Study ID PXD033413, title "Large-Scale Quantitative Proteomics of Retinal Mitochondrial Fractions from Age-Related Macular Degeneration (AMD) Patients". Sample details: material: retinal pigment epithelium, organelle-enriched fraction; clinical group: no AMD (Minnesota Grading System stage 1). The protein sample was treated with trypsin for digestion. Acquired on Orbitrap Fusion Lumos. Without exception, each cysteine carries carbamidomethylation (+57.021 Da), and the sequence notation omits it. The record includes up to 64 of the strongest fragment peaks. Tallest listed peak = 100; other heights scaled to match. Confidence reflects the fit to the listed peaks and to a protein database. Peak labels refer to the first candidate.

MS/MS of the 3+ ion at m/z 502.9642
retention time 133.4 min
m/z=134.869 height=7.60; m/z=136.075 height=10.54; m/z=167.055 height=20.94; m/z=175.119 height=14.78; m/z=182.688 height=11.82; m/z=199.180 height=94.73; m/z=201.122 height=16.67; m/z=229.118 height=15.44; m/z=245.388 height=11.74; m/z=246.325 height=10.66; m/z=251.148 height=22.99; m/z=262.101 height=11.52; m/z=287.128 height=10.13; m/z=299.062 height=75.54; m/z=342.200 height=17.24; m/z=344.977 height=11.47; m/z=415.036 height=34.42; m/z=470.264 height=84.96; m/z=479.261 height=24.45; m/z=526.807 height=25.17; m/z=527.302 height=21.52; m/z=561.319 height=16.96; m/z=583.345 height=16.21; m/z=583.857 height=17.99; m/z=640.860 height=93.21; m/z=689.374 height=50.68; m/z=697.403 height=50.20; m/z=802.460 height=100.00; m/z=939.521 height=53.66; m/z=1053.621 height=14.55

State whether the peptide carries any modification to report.
None.

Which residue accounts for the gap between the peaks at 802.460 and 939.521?
The spacing comes out at 137.061. That corresponds to histidine (H), residue mass 137.059.

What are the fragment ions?
ion	m/z
y1 +R	175.119
y4 +LIC	561.319
y5 +Q	689.374
y6 +L	802.460
y7 +H	939.521
y7²⁺	470.264
y8²⁺ +L	526.807
y9²⁺ +L	583.345
y10²⁺ +D	640.860
y11²⁺ +L	697.403
b3 +LLD	342.200
a2	199.180
int LD-CO	201.122
int LD	229.118
int LH	251.148
int DLLH	479.261

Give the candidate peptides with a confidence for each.
* LLDLLHLQLICR [almost certain]

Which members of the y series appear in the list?
y1, y4, y5, y6, y7, y8, y9, y10 and y11.

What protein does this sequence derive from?
Spectrin alpha chain, erythrocytic 1 (SPTA1, P02549), residues 789 to 800.